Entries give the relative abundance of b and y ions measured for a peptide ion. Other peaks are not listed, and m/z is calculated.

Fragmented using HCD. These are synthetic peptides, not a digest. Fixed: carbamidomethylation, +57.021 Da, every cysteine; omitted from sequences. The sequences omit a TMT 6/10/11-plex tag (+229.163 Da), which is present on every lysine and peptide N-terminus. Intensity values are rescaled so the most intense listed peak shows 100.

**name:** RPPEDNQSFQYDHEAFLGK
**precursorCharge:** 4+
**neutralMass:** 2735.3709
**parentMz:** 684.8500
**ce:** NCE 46
m/z;I;annotation
193.639;1;b(1) 2+
242.166;1;b(2) 2+
290.692;2;b(3) 2+
355.213;12;b(4) 2+
376.276;36;y(1)
386.271;34;b(1)
412.727;100;b(5) 2+
433.297;81;y(2)
469.748;21;b(6) 2+
533.778;32;b(7) 2+
546.381;35;y(3)
577.294;42;b(8) 2+
615.290;4;b(13) 3+
650.828;19;b(9) 2+
693.450;17;y(4)
709.419;3;b(4)
714.857;22;b(10) 2+
764.487;14;y(5)
796.389;2;b(11) 2+
824.446;13;b(5)
853.902;15;b(12) 2+
893.529;5;y(6)
938.489;4;b(6)
1066.548;2;b(7)
1153.580;3;b(8)
1300.648;2;b(9)
END

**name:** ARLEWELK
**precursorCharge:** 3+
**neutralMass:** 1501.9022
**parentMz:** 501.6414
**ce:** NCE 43
m/z;I;annotation
229.158;38;b(2) 2+
245.184;2;y(2) 2+
285.700;4;b(3) 2+
301.207;17;b(1)
350.221;48;b(4) 2+
376.276;100;y(1)
443.261;12;b(5) 2+
457.308;7;b(2)
489.360;91;y(2)
507.782;45;b(6) 2+
564.324;6;b(7) 2+
570.393;3;b(3)
601.858;2;y(7) 2+
618.402;43;y(3)
699.435;13;b(4)
804.482;17;y(4)
885.514;4;b(5)
933.524;5;y(5)
1014.557;14;b(6)
1046.608;3;y(6)
1127.641;3;b(7)
END

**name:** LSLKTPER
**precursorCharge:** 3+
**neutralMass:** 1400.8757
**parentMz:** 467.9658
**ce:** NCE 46
m/z;I;annotation
175.119;100;y(1)
304.162;3;y(2)
343.254;27;b(1)
401.214;24;y(3)
430.286;50;b(2)
450.818;34;b(4) 2+
486.806;1;y(6) 2+
501.342;8;b(5) 2+
502.262;9;y(4)
530.322;5;y(7) 2+
543.370;16;b(3)
614.389;4;b(7) 2+
859.520;3;y(5)
972.604;1;y(6)
1059.636;3;y(7)
END

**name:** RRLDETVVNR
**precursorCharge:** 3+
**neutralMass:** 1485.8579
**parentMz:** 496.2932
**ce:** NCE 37
m/z;I;annotation
175.119;86;y(1)
271.690;6;b(2) 2+
289.162;5;y(2)
328.232;10;b(3) 2+
385.745;99;b(4) 2+
388.230;17;y(3)
450.267;21;b(5) 2+
487.299;18;y(4)
500.790;8;b(6) 2+
550.325;35;b(7) 2+
588.346;44;y(5)
599.859;20;b(8) 2+
656.880;45;b(9) 2+
717.389;100;y(6)
832.416;11;y(7)
945.500;14;y(8)
END

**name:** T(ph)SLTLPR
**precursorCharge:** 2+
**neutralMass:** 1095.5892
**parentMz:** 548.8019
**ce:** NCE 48
m/z;I;annotation
175.119;98;y(1)
272.172;100;y(2)
385.256;26;y(3)
486.303;40;y(4)
498.216;7;b(2)
599.388;23;y(5)
611.300;6;b(3)
686.420;30;y(6)
END

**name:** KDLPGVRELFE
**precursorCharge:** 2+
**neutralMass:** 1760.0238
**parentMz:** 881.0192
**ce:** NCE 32
m/z;I;annotation
295.129;3;y(2)
485.310;2;b(5) 2+
534.845;4;b(6) 2+
587.428;12;b(1)
612.895;17;b(7) 2+
677.416;12;b(8) 2+
693.357;3;y(5)
702.455;100;b(2)
733.958;14;b(9) 2+
792.425;1;y(6)
807.493;35;b(10) 2+
815.539;15;b(3)
849.446;5;y(7)
946.499;22;y(8)
1059.583;78;y(9)
1068.682;3;b(6)
1174.610;9;y(10)
END